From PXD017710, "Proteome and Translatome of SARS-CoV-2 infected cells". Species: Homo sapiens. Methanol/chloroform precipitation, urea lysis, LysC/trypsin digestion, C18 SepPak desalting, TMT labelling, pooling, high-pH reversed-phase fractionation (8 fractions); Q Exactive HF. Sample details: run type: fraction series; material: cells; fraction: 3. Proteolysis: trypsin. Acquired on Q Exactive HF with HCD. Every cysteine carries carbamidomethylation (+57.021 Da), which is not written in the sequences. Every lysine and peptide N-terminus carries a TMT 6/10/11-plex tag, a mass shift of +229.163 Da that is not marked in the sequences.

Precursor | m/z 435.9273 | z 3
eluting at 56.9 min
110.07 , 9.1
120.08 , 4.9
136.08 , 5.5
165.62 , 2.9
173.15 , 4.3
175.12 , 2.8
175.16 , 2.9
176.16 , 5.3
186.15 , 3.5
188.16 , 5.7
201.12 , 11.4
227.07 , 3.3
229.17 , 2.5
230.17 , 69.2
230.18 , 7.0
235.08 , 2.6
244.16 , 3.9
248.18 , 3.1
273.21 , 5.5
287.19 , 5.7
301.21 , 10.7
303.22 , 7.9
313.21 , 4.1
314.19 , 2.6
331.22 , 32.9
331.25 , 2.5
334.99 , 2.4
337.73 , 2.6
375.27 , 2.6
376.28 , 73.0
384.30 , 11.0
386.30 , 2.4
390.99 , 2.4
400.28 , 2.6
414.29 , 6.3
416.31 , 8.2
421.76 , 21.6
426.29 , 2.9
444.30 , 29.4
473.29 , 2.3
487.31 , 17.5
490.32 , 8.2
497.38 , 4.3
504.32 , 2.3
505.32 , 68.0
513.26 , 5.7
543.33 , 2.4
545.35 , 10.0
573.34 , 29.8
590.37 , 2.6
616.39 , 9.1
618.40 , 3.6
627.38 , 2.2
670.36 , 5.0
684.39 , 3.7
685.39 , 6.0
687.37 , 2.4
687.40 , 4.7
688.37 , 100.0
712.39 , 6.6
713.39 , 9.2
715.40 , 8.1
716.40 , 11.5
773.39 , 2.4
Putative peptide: TLEDLEK 0.65; alternatively TLEDIEK 0.35
The sequence fits with Ile and with Leu.
Measured neutral mass: 1304.760 Da
Fragment ions (first sequence): 230.17 -> cleaved tag | 244.16 -> y2-H2O(2+) | 303.22 -> a1 | 331.22 -> b1 | 376.28 -> y1 | 416.31 -> a2 | 426.29 -> b2-H2O | 444.30 -> b2 | 487.31 -> y2-H2O | 505.32 -> y2 | 545.35 -> a3 | 573.34 -> b3 | 618.40 -> y3 | 670.36 -> b4-H2O | 688.37 -> b4 | 716.40 -> y4-NH3